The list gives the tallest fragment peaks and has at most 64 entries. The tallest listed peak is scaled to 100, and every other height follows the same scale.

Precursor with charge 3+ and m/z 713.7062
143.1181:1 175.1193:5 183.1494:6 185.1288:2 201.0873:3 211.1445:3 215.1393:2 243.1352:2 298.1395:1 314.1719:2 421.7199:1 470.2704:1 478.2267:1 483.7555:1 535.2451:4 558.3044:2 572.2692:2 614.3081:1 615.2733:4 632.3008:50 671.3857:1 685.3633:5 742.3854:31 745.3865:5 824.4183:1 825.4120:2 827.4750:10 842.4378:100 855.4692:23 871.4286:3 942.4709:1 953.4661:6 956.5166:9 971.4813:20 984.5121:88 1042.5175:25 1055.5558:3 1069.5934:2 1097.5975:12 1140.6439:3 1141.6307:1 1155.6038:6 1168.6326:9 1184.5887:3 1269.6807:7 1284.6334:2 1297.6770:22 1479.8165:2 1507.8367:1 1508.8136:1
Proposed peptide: IRAESGAGIEIAEPLPGSTDR (confident)
PTMs: none; Elemental formula: C90H151N27O33; Mass error: +0.0 ppm; Bond coverage: 13 of 20; Protein's organism: Trichoplusia ni; Order taken from the database: I1-E4, S5-A7, S18-D20
Marked peaks:
175.1193,y1
478.2267,y4
535.2451,y5
632.3008,y6
745.3865,y7
842.4378,y8
421.7199,y8++
971.4813,y9
1042.5175,y10
1155.6038,y11
1284.6334,y12
470.2704,b4
685.3633,b7
742.3854,b8
855.4692,b9
984.5121,b10
1097.5975,b11
1168.6326,b12
1297.6770,b13
615.2733,y6-NH3
825.4120,y8-NH3
953.4661,y9-H2O
483.7555,b10-H2O++
827.4750,a9
956.5166,a10
1140.6439,a12
1269.6807,a13
183.1494,PL-CO internal
185.1288,IA internal
201.0873,AE internal
211.1445,PL internal
215.1393,IE-CO internal
243.1352,IE internal
298.1395,AEP internal
314.1719,EIA internal

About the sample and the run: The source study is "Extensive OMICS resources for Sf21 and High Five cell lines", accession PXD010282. The study's record names Spodoptera frugiperda and Trichoplusia ni. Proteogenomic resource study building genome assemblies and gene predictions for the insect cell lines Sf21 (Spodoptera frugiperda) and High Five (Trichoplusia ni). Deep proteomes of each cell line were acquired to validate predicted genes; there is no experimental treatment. Experimental condition: strain: High Five; material: cells; extract: tryptic peptides, high pH reversed-phase prefractionated; method: MaxQuant Andromeda peak list, HCD FTMS. Proteins were subjected to digestion with trypsin. These are deconvoluted peaks, so an ion of higher charge, the precursor included, can appear at its 1+ m/z.